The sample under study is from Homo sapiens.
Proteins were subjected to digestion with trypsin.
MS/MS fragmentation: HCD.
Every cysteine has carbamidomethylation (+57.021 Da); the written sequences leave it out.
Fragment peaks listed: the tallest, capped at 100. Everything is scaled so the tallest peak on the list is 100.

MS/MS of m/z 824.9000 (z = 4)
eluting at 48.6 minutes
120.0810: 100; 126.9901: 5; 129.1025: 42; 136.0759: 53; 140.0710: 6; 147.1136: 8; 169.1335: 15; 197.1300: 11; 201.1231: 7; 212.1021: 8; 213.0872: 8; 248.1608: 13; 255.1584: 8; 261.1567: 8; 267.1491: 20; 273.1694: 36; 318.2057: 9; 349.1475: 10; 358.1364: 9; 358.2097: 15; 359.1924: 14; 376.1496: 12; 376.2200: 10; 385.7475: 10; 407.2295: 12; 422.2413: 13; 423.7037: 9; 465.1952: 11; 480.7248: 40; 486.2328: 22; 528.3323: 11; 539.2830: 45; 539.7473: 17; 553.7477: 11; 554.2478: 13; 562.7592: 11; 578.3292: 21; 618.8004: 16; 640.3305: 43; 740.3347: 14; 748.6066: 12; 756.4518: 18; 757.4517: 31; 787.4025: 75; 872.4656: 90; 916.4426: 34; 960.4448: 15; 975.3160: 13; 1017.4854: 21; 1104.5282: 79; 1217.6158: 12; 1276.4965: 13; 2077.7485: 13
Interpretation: [Acetyl]-VGKDSFGNDYIENLKQNDISTEFTYQTK
Chance of being right: 0.90
Other contenders: n/a
Elemental formula: C145H218N36O52 | Monoisotopic mass: 3295.5521 Da | Precursor error: +5.7 ppm | Bond coverage: 10 of 27 | Protein: Ribokinase (RBKS, Q9H477) | Residues: 75-102 | Taxon: Homo sapiens | Observed mass: 3295.571 Da
Annotation: 120.0810 [immonium F], 129.1025 [y1-H2O], 136.0759 [immonium Y], 147.1136 [y1], 201.1231 [int IS], 248.1608 [y2], 358.1364 [int QND], 358.2097 [y3-H2O], 359.1924 [y3-NH3], 376.2200 [y3], 465.1952 [int STEF], 486.2328 [int KQND], 539.2830 [y4], 554.2478 [b10-H2O(2+)], 640.3305 [y5], 787.4025 [y6], 916.4426 [y7], 1017.4854 [y8], 1104.5282 [y9], 1217.6158 [y10]